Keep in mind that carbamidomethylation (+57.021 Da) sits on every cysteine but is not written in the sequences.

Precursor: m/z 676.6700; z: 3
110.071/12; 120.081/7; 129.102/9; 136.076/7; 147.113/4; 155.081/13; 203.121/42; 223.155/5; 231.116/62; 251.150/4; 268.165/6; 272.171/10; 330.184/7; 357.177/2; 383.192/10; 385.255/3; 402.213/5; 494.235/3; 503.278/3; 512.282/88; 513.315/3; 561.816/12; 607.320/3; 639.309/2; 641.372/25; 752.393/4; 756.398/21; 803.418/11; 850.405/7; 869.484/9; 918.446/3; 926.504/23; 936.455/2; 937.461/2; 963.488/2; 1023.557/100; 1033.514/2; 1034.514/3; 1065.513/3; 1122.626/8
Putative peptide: HLQDLQDIFDPSRNMAK (prob. 0.90)
Monoisotopic mass: 2026.9895 Da | Explained intensity: 15% | Bonds covered: 8 of 16 | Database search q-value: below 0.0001 | From protein: Rap guanine nucleotide exchange factor 6 (RAPGEF6, Q8TEU7) | Protein positions: 979-995 | Protein's organism: Homo sapiens | Precursor neutral mass: 2026.988 Da
Ions assigned: {"110.071": "immonium H", "120.081": "immonium F", "129.102": "y1-H2O", "147.113": "y1", "223.155": "a2", "251.150": "b2", "402.213": "y7++", "494.235": "b4", "607.320": "b5", "803.418": "y7", "850.405": "b7", "918.446": "y8", "937.461": "y16-NH3++", "963.488": "b8", "1065.513": "y9"}

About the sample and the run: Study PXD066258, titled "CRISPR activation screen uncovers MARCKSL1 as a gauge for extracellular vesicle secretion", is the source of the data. The sample analysed here came from Homo sapiens. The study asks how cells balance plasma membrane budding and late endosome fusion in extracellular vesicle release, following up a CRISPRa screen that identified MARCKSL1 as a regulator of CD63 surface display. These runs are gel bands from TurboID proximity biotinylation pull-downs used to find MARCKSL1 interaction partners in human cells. Digestion protease: trypsin. Fragmentation mode: HCD.